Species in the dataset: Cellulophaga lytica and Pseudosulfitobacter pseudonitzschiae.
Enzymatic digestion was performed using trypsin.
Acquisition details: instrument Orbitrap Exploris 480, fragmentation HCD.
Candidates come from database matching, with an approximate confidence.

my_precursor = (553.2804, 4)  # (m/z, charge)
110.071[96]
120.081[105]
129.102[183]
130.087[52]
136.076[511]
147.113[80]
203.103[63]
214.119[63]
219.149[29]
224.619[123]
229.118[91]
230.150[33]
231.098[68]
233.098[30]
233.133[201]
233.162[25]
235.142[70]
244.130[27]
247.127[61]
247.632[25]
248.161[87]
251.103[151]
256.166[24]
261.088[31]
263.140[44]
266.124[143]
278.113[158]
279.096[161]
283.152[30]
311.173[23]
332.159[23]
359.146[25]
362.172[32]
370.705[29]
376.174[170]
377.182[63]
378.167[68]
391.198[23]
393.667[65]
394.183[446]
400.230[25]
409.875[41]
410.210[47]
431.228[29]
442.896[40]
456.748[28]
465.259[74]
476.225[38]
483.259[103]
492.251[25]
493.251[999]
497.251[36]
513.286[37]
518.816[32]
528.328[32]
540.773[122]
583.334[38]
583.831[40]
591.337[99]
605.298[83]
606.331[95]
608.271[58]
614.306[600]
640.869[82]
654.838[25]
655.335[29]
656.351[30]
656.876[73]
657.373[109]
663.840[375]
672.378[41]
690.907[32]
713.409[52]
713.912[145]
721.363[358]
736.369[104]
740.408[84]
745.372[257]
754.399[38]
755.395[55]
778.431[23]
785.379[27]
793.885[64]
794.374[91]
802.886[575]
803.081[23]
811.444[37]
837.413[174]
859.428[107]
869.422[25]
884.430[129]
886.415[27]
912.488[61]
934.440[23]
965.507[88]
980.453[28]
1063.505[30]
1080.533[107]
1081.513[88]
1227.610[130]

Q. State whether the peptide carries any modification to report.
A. Negative.

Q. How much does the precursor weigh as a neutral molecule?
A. M = (m/z − 1.00728) × 4 = 2209.092 Da.

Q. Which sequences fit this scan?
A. HQQVIDYVFDKTKDNMTK [0.99]

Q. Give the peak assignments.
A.
H immonium	110.071
F immonium	120.081
y1-H2O	129.102
y1-NH3	130.087
Y immonium	136.076
y1	147.113
int(ID)	229.118
y2-H2O	230.150
int(MT)	233.098
int(YV-CO)	235.142
int(DK)	244.130
b4(2+)	247.127
y2	248.161
int(DY-CO)	251.103
int(YV)	263.140
b2	266.124
int(DY)	279.096
y3-NH3	362.172
b3-H2O	376.174
int(DYV)	378.167
int(FDK)	391.198
b3	394.183
y10(3+)	409.875
y7-H2O(2+)	410.210
y11(3+)	442.896
a4	465.259
b4-NH3	476.225
y8(2+)	483.259
b8(2+)	492.251
b4	493.251
y12(3+)	497.251
y9(2+)	540.773
y10-H2O(2+)	605.298
b5	606.331
y5	608.271
y10(2+)	614.306
y11-H2O(2+)	654.838
y11-H2O(2+) M+1	655.335
y11(2+)	663.840
b6	721.363
y6	736.369
y12(2+)	745.372
y13-H2O(2+)	793.885
y13-NH3(2+)	794.374
y13(2+)	802.886
y7	837.413
b14(2+)	859.428
b7	884.430
y8	965.507
y9-NH3	1063.505
y9	1080.533
y10	1227.610
Probable co-eluting peptide: YNVVGVITAPDKPAGR, charge 3, m/z 552.98; its peaks: b2 278.113, b3 377.182, y4 400.230, y5 528.328, y7 740.408, y8 811.444, y9 912.488